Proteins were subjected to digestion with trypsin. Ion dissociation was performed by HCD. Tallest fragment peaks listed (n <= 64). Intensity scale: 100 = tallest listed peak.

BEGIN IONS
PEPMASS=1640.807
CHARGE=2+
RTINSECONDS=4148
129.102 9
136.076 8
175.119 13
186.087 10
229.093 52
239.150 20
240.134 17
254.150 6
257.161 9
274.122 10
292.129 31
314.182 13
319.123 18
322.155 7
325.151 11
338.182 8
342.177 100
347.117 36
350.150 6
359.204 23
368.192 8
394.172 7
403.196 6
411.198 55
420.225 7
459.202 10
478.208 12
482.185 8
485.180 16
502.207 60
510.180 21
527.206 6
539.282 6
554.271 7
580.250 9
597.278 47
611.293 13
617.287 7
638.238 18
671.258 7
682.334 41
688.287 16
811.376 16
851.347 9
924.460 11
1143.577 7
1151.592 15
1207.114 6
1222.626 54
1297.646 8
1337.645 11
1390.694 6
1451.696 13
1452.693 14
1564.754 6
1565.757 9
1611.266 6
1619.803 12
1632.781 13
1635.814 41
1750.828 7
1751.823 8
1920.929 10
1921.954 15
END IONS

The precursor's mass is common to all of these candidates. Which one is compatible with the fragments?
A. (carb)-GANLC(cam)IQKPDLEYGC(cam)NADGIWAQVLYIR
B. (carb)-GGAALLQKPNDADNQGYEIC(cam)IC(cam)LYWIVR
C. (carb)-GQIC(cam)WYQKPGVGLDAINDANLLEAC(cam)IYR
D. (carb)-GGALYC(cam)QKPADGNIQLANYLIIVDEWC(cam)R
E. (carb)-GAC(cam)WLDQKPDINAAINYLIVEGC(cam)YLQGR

Pick C, (carb)-GQIC(cam)WYQKPGVGLDAINDANLLEAC(cam)IYR.

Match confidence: confident
Labelled peaks:
immonium Y: 136.076
y(1): 175.119
int(AN): 186.087
b(2): 229.093
int(PGV): 254.150
int(QK): 257.161
int(IC(cam)): 274.122
int(YQ): 292.129
a(3): 314.182
int(C(cam)W-CO): 319.123
int(WY-CO): 322.155
b(3)-NH3: 325.151
y(2): 338.182
b(3): 342.177
int(C(cam)W): 347.117
int(WY): 350.150
int(YQK): 420.225
int(WYQ): 478.208
b(4)-NH3: 485.180
b(4): 502.207
int(C(cam)WY): 510.180
int(PGVGLD): 539.282
y(4): 611.293
int(C(cam)WYQ): 638.238
b(5)-NH3: 671.258
y(5): 682.334
b(5): 688.287
y(6): 811.376
b(6): 851.347
y(7): 924.460
y(9): 1151.592
y(22)-NH3^2: 1207.114
y(10): 1222.626
y(11): 1337.645
y(12): 1451.696
y(12) iso1: 1452.693
y(14): 1635.814
y(15): 1750.828
y(15) iso1: 1751.823